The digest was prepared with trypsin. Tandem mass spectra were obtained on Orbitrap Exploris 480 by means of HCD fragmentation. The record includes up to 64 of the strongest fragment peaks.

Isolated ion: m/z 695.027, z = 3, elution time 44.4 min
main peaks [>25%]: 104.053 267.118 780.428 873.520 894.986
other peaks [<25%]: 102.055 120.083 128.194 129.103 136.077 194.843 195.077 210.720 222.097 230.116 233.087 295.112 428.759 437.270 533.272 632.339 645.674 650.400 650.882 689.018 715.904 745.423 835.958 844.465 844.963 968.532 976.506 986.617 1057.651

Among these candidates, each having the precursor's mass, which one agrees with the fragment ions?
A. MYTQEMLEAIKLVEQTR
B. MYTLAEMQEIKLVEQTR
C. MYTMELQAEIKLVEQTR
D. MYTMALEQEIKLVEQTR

A
In terms of matched b and y ions, the counts are 13 for A, 10 for B, 10 for C and 10 for D.

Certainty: very high
Fragment assignments: 102.06 (Imm-E), 104.05 (Imm-M), 136.08 (Imm-Y), 230.12 (internal-TQ), 267.12 (a_2), 295.11 (b_2), 437.27 (y_7(2+)), 533.27 (y_4), 632.34 (y_5), 689.02 (precursor-H2O(3+)), 715.90 (y_12(2+)), 745.42 (y_6), 780.43 (y_13(2+)), 835.96 (y_14-NH3(2+)), 844.47 (y_14(2+)), 844.96 (y_14(2+)+i), 873.52 (y_7), 894.99 (y_15(2+)), 976.51 (y_16(2+)), 986.62 (y_8), 1057.65 (y_9)